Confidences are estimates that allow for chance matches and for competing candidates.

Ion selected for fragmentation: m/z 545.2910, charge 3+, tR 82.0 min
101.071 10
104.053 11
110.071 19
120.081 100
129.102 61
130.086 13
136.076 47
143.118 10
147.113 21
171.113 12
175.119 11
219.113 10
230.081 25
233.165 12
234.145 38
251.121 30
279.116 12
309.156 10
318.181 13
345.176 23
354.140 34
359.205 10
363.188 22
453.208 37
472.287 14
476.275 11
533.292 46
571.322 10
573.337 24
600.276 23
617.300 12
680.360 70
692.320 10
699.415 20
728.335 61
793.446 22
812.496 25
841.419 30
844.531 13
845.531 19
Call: SEHVFQILFGIESK
Confidence: confident
Cleavages seen: 11 of 13 | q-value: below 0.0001 | From protein: RWD domain-containing protein 2A (RWDD2A, Q9UIY3) | Residues: 275-288 | Neutral mass: 1632.851 Da
Fragment annotation:
101.071  imm(Q)
110.071  imm(H)
120.081  imm(F)
129.102  y1-H2O+
130.086  y1-NH3+
143.118  internal-GI-CO
147.113  y1+
171.113  internal-GI
234.145  y2+
318.181  internal-LFG
345.176  y3-H2O+
354.140  b3+
363.188  y3+
453.208  b4+
476.275  y4+
533.292  y5+
600.276  b5+
680.360  y6+
728.335  b6+
793.446  y7+
841.419  b7+
Likely also present: MFLNLLSPR, charge 2, m/z 545.81; its peaks: y1+ 175.119, b2+ 279.116, y3+ 359.205, y4+ 472.287, y6+ 699.415, y7+ 812.496

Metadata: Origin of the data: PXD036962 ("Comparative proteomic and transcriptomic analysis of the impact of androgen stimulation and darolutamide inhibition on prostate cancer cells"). The material is from Homo sapiens. Conditions of this sample: strain: VCaP; material: prostate cancer cell line. For digestion, trypsin was used. Instrument: Q Exactive Plus; fragmentation: HCD.